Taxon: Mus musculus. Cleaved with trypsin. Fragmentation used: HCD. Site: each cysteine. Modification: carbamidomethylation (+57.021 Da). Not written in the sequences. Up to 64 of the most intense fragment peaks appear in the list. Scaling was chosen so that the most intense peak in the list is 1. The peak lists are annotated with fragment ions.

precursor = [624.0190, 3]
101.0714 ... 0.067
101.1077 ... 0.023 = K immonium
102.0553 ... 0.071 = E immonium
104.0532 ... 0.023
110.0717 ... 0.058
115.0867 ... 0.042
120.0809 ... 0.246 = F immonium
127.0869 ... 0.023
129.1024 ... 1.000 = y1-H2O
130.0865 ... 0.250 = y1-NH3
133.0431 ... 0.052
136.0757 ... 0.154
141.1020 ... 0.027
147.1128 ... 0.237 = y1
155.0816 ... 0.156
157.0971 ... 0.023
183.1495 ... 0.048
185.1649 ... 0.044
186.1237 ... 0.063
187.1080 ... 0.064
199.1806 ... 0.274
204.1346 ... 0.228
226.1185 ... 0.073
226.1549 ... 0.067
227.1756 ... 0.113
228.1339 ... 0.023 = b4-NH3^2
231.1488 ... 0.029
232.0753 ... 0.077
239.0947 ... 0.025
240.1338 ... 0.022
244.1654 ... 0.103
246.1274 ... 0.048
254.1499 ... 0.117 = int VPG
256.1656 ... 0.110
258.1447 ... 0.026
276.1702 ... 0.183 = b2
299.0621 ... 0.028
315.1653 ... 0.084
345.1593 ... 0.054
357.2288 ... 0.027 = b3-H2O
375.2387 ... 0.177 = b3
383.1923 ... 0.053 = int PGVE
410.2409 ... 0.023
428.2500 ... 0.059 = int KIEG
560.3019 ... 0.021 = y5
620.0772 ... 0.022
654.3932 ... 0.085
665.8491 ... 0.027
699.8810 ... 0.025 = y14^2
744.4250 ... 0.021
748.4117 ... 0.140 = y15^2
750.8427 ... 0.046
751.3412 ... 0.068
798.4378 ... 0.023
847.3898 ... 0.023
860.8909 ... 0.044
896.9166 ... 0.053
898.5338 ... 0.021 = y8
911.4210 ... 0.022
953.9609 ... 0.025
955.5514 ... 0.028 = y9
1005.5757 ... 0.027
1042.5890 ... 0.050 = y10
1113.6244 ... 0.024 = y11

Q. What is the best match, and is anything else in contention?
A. FKVPGVEASGPKIEGNLK (prob. 99%)

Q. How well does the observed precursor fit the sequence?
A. Against the calculated m/z of 624.0193, the error is -0.4 ppm.

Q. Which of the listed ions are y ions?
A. y1, y5, y8, y9, y10, y11, y14 and y15.